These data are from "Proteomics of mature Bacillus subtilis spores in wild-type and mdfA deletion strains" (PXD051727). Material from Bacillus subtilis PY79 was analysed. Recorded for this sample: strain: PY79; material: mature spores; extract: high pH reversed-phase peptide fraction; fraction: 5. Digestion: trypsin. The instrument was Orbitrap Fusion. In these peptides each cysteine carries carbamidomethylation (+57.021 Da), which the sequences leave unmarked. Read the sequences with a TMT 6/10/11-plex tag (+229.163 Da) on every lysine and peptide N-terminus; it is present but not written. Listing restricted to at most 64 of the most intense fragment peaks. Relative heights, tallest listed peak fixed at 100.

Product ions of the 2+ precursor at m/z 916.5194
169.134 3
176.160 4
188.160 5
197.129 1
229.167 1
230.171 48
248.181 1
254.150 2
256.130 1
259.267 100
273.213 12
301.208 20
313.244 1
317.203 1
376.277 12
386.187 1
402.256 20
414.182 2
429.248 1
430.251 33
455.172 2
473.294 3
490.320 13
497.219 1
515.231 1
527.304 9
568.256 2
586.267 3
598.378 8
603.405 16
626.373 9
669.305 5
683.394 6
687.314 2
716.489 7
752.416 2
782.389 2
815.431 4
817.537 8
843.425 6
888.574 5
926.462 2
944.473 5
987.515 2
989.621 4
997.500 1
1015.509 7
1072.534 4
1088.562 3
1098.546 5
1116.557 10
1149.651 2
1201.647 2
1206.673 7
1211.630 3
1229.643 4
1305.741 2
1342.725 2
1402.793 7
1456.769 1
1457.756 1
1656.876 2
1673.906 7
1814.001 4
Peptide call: AEPVGCTATILNK
Assignment confidence: very high
Modifications: only the fixed ones
Backbone bonds with an ion: 12 of 12
Taxon: Bacillus subtilis
Explained peaks:
m/z 376.277: y1
m/z 490.320: y2
m/z 603.405: y3
m/z 716.489: y4
m/z 817.537: y5
m/z 888.574: y6
m/z 989.621: y7
m/z 1149.651: y8
m/z 1206.673: y9
m/z 1305.741: y10
m/z 1402.793: y11
m/z 301.208: b1
m/z 430.251: b2
m/z 527.304: b3
m/z 626.373: b4
m/z 683.394: b5
m/z 843.425: b6
m/z 944.473: b7
m/z 1015.509: b8
m/z 1116.557: b9
m/z 1229.643: b10
m/z 1342.725: b11
m/z 1456.769: b12
m/z 473.294: y2-NH3
m/z 926.462: b7-H2O
m/z 997.500: b8-H2O
m/z 1098.546: b9-H2O
m/z 1211.630: b10-H2O
m/z 273.213: a1
m/z 402.256: a2
m/z 598.378: a4
m/z 815.431: a6
m/z 987.515: a8
m/z 1088.562: a9
m/z 1201.647: a10
m/z 169.134: PV-CO internal
m/z 197.129: PV internal
m/z 254.150: PVG internal
m/z 414.182: PVGC internal
m/z 515.231: PVGCT internal
m/z 586.267: PVGCTA internal
m/z 230.171: cleaved tag